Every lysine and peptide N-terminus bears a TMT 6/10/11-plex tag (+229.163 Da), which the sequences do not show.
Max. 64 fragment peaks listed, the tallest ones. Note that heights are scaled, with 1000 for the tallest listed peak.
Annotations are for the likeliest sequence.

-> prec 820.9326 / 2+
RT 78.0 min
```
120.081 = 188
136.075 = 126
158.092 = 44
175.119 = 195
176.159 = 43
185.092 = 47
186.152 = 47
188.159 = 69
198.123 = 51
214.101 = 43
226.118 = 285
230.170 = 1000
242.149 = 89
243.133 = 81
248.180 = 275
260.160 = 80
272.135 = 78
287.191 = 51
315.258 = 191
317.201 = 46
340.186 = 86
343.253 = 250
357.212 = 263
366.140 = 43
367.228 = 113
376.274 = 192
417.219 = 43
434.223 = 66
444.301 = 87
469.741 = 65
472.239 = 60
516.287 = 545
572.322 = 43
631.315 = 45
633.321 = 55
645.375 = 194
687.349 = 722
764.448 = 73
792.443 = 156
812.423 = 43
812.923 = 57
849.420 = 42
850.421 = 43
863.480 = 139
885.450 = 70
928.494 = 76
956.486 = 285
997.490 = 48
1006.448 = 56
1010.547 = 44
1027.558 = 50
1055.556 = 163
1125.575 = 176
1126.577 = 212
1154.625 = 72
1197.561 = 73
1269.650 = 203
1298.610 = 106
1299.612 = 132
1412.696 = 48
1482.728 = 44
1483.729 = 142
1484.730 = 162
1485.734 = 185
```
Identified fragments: y1 (175.12), y3 (417.22), y4 (516.29), y5 (631.32), y7 (849.42), y10 (1197.56), y11 (1298.61), b1 (343.25), b2 (444.30), b4 (645.38), b5 (792.44), b6 (863.48), b7 (1010.55), b8 (1125.58), y1-NH3 (158.09), y2-NH3 (272.14), a1 (315.26), a5 (764.45), p-NH3^2+ (812.42), F immonium (120.08), tag ion (230.17), p-NH3^2+ iso1 (812.92), y7 iso1 (850.42), b8 iso1 (1126.58), y11 iso1 (1299.61)
Proposed peptide: LTSNFAFDVQNR, very high, 99%
Theoretical neutral mass: 1639.8521 Da
Matched intensity: 47%
Bond coverage: 9 of 11
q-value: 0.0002

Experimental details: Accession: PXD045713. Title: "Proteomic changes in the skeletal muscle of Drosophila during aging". Source organism: Drosophila melanogaster. Sample details: run type: fraction series; strain: w1118; material: thorax (skeletal muscle), male; mixed conditions: age 1 week and 8 weeks; fraction: 2. The protease used was trypsin. Acquisition: HCD on Orbitrap Fusion.